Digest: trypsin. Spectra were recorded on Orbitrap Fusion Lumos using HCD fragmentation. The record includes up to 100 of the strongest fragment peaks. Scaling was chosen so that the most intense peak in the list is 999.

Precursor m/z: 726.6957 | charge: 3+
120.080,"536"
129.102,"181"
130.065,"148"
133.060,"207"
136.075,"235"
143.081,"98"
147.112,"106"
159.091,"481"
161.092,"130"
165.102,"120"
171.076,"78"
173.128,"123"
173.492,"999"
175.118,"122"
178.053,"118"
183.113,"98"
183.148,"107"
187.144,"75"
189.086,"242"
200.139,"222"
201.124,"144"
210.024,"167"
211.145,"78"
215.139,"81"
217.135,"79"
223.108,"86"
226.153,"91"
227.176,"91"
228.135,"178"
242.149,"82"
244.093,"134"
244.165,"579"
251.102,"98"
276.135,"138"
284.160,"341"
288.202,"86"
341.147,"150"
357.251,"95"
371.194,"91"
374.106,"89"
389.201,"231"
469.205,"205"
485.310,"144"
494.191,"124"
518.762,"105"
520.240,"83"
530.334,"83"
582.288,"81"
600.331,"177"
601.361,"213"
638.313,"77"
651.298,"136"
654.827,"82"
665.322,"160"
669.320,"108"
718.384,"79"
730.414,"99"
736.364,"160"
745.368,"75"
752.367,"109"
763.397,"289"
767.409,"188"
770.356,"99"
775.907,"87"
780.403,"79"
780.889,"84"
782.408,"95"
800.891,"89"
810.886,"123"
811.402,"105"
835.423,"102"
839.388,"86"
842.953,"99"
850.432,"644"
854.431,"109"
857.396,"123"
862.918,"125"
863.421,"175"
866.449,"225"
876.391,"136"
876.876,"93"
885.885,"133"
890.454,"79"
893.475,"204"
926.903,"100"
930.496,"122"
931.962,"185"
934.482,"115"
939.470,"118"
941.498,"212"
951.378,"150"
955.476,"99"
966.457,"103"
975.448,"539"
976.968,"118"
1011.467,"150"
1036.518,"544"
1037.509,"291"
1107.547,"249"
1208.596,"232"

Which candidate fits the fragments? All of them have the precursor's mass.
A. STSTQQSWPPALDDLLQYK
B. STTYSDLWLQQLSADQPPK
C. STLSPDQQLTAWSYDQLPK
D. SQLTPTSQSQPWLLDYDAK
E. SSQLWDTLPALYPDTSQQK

C

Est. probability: 0.99
Identified fragments: 147.112 -> y1 | 244.165 -> y2 | 357.251 -> y3 | 485.310 -> y4 | 600.331 -> y5 | 763.397 -> y6 | 850.432 -> y7 | 1036.518 -> y8 | 518.762 -> y8^2 | 1107.547 -> y9 | 1208.596 -> y10 | 189.086 -> b2 | 389.201 -> b4 | 857.396 -> b8 | 129.102 -> y1-H2O | 226.153 -> y2-H2O | 780.403 -> y13-H2O^2 | 780.889 -> y13-NH3^2 | 1037.509 -> y18-NH3^2 | 171.076 -> b2-H2O | 284.160 -> b3-H2O | 371.194 -> b4-H2O | 839.388 -> b8-H2O | 161.092 -> a2 | 341.147 -> internal PDQ | 469.205 -> internal PDQQ | 494.191 -> internal SYDQ | 520.240 -> internal YDQL | 582.288 -> internal PDQQL | 136.075 -> immonium Y | 159.091 -> immonium W